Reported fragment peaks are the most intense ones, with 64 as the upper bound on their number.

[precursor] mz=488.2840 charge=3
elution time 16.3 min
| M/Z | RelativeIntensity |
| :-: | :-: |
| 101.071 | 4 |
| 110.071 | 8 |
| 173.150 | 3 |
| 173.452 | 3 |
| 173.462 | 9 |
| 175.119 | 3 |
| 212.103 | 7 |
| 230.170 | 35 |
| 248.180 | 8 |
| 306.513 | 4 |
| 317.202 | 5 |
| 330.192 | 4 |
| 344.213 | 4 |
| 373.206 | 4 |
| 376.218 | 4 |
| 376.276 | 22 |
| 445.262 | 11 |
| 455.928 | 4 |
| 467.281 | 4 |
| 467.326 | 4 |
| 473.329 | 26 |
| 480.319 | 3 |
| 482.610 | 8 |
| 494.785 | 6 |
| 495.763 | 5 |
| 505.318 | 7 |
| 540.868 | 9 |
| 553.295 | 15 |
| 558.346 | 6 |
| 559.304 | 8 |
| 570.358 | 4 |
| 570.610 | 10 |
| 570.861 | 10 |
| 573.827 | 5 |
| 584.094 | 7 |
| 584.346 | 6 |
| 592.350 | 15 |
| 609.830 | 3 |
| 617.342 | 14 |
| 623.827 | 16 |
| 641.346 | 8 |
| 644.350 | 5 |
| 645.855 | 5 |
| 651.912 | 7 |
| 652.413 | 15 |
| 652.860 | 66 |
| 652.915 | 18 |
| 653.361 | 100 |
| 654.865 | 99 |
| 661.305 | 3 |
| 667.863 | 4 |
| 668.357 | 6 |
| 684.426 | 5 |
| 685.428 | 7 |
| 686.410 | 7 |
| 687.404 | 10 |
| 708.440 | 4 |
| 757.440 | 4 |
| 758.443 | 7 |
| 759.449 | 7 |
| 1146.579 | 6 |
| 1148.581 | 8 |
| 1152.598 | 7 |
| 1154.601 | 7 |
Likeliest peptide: (tmt)-QSLVDM(ox)APK(tmt) - highly likely, 90%
PTMs: a TMT 6/10/11-plex tag on the N-terminus, oxidation on M6 and a TMT 6/10/11-plex tag on K9
Elemental formula: C58[13C]8H113N13[15N]2O19S
Intensity explained: 15%
Source protein: DNA-directed RNA polymerases I, II, and III subunit RPABC1 (POLR2E, P19388)
Location: 116-124
Residues whose order the peaks leave open: Q1-S2, V4-A7
Peak identities: 101.071: Q immonium | 230.170: tag ion | 376.276: y1 | 445.262: b2 | 473.329: y2 | 482.610: precursor-NH3+++ | 558.346: b3

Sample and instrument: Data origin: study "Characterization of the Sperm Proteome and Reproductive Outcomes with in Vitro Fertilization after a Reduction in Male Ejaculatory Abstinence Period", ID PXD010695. The origin of the sample is Homo sapiens. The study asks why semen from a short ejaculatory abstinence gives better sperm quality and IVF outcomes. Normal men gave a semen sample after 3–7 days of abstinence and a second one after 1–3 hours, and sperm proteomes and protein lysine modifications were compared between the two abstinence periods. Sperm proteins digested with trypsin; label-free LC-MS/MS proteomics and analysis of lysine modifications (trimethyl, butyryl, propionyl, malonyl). Recorded for this sample: material: sperm from semen; clinical group: normal. Protease used: trypsin. Instrument: Orbitrap Fusion; fragmentation: HCD.